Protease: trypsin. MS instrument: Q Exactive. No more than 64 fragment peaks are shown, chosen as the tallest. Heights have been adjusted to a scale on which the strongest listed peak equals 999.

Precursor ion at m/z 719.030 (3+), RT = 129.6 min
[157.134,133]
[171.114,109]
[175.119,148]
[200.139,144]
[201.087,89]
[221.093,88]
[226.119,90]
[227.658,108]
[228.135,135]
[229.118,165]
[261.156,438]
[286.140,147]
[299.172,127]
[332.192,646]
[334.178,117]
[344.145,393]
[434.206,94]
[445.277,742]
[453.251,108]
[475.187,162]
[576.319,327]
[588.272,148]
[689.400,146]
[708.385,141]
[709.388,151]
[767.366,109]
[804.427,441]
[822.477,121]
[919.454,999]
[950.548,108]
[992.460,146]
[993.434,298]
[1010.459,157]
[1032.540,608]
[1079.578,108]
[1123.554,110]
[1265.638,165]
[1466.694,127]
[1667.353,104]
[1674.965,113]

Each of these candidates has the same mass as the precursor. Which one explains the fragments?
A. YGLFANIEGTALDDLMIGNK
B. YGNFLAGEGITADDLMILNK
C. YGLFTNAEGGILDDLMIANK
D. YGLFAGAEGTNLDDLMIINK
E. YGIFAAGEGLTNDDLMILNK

C (YGLFTNAEGGILDDLMIANK).

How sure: high
Assigned peaks: 171.114 = int. GL, 201.087 = int. AE, 221.093 = b2, 228.135 = int. GGI, 229.118 = int. LD, 261.156 = y2, 299.172 = int. IAN, 332.192 = y3, 334.178 = b3, 344.145 = int. LDD, 434.206 = int. FTNA, 445.277 = y4, 475.187 = int. DDLM, 576.319 = y5, 689.400 = y6, 767.366 = b7, 804.427 = y7, 919.454 = y8, 992.460 = b10-H2O, 993.434 = b10-NH3, 1010.459 = b10, 1032.540 = y9, 1123.554 = b11, 1466.694 = b14